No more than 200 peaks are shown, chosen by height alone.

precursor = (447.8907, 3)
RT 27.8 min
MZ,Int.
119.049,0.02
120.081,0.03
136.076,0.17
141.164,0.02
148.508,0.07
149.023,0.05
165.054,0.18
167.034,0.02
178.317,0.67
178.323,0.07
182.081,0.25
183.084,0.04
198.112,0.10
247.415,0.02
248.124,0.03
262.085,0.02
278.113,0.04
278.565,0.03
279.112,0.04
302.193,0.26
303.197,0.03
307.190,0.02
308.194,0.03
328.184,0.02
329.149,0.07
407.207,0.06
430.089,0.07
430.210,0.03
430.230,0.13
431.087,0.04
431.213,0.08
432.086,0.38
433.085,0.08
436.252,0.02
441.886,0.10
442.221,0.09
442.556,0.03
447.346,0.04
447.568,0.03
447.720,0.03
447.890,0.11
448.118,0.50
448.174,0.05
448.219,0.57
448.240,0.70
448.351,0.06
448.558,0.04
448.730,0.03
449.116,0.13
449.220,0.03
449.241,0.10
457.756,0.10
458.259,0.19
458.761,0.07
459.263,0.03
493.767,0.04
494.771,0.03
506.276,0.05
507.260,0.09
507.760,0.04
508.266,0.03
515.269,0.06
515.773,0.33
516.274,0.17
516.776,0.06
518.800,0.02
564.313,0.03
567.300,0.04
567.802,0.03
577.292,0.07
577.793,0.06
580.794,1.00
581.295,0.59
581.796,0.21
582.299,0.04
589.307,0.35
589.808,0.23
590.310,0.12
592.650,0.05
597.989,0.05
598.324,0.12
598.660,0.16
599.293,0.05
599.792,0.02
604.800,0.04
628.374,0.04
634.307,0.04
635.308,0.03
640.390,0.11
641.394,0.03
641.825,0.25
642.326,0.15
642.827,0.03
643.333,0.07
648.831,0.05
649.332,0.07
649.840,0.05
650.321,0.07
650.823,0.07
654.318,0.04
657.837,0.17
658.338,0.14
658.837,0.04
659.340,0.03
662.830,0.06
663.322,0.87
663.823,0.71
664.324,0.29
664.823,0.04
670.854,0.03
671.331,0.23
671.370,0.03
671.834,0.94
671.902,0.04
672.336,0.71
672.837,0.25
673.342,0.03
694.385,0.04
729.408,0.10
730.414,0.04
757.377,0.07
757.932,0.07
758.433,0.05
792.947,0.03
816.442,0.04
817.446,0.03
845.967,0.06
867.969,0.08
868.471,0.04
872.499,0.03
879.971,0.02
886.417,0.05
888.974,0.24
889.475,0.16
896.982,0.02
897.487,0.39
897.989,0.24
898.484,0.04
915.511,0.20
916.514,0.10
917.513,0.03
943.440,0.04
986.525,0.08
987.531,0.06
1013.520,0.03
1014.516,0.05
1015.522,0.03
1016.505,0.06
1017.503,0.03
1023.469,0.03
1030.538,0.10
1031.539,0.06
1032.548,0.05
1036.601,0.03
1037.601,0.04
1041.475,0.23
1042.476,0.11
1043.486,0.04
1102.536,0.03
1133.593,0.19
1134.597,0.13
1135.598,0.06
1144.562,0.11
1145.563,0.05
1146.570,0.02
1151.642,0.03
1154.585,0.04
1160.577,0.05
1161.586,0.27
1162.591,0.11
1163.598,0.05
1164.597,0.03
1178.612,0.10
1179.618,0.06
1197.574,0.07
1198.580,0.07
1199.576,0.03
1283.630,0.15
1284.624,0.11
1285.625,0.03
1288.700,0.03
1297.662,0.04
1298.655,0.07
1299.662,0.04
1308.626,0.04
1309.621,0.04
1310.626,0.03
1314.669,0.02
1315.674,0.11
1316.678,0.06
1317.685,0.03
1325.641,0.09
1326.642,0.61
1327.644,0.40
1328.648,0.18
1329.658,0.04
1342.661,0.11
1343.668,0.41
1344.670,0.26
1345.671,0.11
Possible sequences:
- QRRVDGSVDFY | very high
Elemental formula: C58H88N18O19; Monoisotopic mass: 1340.6473 Da; Error: +2.2 ppm; Bonds covered: 8 of 10; Protein match: Ficolin-2 (FCN2, Q15485); Protein positions: 146-156; Taxon: Homo sapiens; Stretches of unproven order: R3-D5
Peaks accounted for: {"580.794": "b10^2+", "581.295": "b10^2+ iso1", "589.307": "c10^2+", "515.773": "c9^2+", "302.193": "c2", "182.081": "y1", "589.808": "c10^2+ iso1", "671.331": "precursor^2+", "1041.475": "z9", "581.796": "b10^2+ iso2", "915.511": "c8", "458.259": "c8^2+", "136.076": "immonium Y", "516.274": "c9^2+ iso1", "590.310": "c10^2+ iso2", "447.890": "precursor^3+", "1042.476": "z9+H", "916.514": "c8 iso1", "441.886": "precursor-H2O^3+", "1030.538": "c9", "729.408": "c6", "507.260": "b9^2+", "442.221": "precursor-H2O^3+ iso1", "1198.580": "z10+H", "329.149": "y2", "458.761": "c8^2+ iso1", "1197.574": "z10", "1031.539": "c9 iso1", "516.776": "c9^2+ iso2", "1032.548": "c9 iso2", "1160.577": "b10", "599.293": "z10^2+", "816.442": "c7", "507.760": "b9^2+ iso1", "582.299": "b10^2+ iso3", "1043.486": "z9+H iso1", "183.084": "y1 iso1", "730.414": "c6 iso1", "459.263": "c8^2+ iso2", "442.556": "precursor-H2O^3+ iso2", "1199.576": "z10+H iso1", "508.266": "b9^2+ iso2", "120.081": "immonium F", "1013.520": "b9", "817.446": "c7 iso1", "303.197": "c2 iso1", "917.513": "c8 iso2", "328.184": "b5^2+", "599.792": "z10^2+ iso1"}

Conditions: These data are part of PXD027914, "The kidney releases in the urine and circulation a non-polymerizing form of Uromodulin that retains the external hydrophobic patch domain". Derived from Homo sapiens. Recorded for this sample: method: Orbitrap Fusion Lumos, chymotrypsin digest, EThcD. Digestion: chymotrypsin. Fragmentation was done with EThcD.